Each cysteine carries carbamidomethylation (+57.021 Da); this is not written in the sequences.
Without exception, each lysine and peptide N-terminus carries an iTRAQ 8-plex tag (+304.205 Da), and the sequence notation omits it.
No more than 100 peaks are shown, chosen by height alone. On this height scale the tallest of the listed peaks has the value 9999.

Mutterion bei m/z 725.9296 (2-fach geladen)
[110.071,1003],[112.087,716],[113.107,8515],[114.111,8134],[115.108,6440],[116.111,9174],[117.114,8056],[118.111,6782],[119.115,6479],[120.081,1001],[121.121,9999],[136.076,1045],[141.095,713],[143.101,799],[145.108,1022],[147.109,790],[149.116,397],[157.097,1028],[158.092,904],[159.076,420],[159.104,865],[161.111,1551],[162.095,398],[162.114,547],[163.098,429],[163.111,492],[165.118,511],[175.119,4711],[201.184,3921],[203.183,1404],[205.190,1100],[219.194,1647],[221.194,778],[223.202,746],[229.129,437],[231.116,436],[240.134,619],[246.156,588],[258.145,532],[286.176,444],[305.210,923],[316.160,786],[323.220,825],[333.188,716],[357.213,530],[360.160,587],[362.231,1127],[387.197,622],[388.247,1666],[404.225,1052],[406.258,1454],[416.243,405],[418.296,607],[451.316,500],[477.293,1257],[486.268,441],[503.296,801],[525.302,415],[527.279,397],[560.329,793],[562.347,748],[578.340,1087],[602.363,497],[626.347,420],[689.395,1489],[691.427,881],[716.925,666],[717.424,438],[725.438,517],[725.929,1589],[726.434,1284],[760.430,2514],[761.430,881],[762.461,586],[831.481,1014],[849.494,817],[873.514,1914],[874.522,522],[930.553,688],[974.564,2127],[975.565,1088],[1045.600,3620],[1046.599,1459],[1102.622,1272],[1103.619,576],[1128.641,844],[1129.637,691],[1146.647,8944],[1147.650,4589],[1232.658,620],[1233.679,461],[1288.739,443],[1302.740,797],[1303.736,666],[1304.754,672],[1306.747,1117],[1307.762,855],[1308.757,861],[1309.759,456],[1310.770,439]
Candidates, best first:
1. TATLASVVASAR (almost certain)
Calculated monoisotopic mass: 1449.8458 Da
Protein: Small ribosomal subunit protein mS29 (PTTT1_LOCUS7219, A0A8J9WZL6)
Protein's organism: Phaeodactylum tricornutum
Order taken from the database: none
Peak identities:
121.121	reporter
116.111	reporter
113.107	reporter
114.111	reporter
117.114	reporter
118.111	reporter
119.115	reporter
115.108	reporter
175.119	y1
1045.600	y11
760.430	y8
974.564	y10
873.514	y9
725.929	p²⁺
689.395	y7
1046.599	y11 M+1
406.258	b1
726.434	p²⁺ M+1
477.293	b2
975.565	y10 M+1
578.340	b3
404.225	y4
831.481	b6-H2O
305.210	tag ion
158.092	y1-NH3
691.427	b4
761.430	y8 M+1
849.494	b6
503.296	y5
560.329	b3-H2O
316.160	y3-NH3
112.087	immonium R-NH3
333.188	y3
930.553	b7-H2O
716.925	p-H2O²⁺
387.197	y4-NH3
240.134	int. ASV-H2O
246.156	y2
762.461	b5
258.145	int. ASV
357.213	int. ATLA
874.522	y9 M+1
602.363	y6
286.176	int. ATL
486.268	y5-NH3
717.424	p-H2O²⁺ M+1
229.129	y2-NH3

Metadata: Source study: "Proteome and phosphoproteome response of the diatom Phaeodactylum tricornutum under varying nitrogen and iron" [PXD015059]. Organism of origin: Phaeodactylum tricornutum. Recorded for this sample: material: cells. The enzyme used for digestion was trypsin. Data were collected on LTQ Orbitrap Velos.